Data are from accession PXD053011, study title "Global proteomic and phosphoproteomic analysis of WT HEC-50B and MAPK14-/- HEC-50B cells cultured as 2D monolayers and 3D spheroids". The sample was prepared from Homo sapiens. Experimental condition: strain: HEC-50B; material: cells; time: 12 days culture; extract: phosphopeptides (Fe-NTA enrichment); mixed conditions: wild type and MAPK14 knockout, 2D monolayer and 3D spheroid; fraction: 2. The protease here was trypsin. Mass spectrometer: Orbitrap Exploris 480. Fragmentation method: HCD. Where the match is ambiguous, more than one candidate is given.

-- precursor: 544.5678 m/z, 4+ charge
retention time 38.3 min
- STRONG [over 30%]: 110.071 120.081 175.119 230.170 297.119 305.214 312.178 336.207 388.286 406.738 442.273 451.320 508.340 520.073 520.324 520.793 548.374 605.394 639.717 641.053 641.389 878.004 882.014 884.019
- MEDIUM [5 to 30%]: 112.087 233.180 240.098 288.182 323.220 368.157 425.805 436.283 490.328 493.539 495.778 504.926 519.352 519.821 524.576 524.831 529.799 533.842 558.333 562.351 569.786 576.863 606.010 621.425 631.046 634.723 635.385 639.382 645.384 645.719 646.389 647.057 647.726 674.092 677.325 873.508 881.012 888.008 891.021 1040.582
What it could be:
1. [TMTpro]-NRPGT[Phospho]LDK[TMTpro]PGK[TMTpro] (very high, 99%)
Modifications: a TMTpro tag on the N-terminus, phosphorylation on T5, a TMTpro tag on K8 and a TMTpro tag on K11
Explained intensity: 34%
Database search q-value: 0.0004
Taxon: Homo sapiens
Measured neutral mass: 2174.242 Da
Peak labels:
immonium R-NH3	112.087
b2^2	288.182
whole tag	305.214
b5-H3PO4^2	406.738
y1	451.320
y2-H2O	490.328
y2	508.340
y4^2	519.352
precursor-H3PO4^4	520.073
precursor-H3PO4^4 13C	520.324
b7-H3PO4^2	520.793
b2-NH3	558.333
b7^2	569.786
y5^2	576.863
y3	605.394
int DK[TMTpro]P	645.384
b7-H3PO4	1040.582